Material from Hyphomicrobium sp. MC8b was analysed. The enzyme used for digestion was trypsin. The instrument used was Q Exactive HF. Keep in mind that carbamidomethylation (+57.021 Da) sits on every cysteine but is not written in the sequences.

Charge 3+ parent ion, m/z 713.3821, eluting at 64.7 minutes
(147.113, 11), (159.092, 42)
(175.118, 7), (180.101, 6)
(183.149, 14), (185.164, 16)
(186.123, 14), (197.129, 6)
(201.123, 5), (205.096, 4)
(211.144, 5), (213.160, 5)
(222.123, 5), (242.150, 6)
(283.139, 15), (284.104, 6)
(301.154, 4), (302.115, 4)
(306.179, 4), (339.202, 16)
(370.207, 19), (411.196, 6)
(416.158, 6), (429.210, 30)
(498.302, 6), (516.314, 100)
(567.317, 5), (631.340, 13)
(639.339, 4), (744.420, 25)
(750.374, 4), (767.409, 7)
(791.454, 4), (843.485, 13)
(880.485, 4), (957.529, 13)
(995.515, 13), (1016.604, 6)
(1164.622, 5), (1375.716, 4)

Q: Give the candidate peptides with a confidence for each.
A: DGKQPIQIDWNVLDPSGKK
How sure: high, 99%

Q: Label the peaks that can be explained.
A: y1 147.11; y5 516.31; y6 631.34; y7 744.42; y8 843.49; y9 957.53; b3 301.15; b4 429.21; b6 639.34; b7 767.41; b8 880.49; b9 995.52; y5-H2O 498.30; b3-H2O 283.14; b4-H2O 411.20; b7-NH3 750.37; internal-PI-CO 183.15; internal-VL-CO 185.16; internal-GK 186.12; internal-PI 211.14; internal-VL 213.16; internal-IQ 242.15; internal-DW 302.12; internal-QPI 339.20; internal-PSGK 370.21; internal-DWN 416.16; internal-PIQID 567.32; W immonium 159.09

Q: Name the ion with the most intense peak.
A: The signal at m/z 516.314 corresponds to y5, namely the last 5 residues (PSGKK), charge 1+.

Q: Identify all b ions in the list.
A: b3, b4, b6, b7, b8 and b9.

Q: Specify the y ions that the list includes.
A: y1, y5, y6, y7, y8 and y9.

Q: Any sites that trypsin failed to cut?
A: The peptide has 2, after K3 and K18.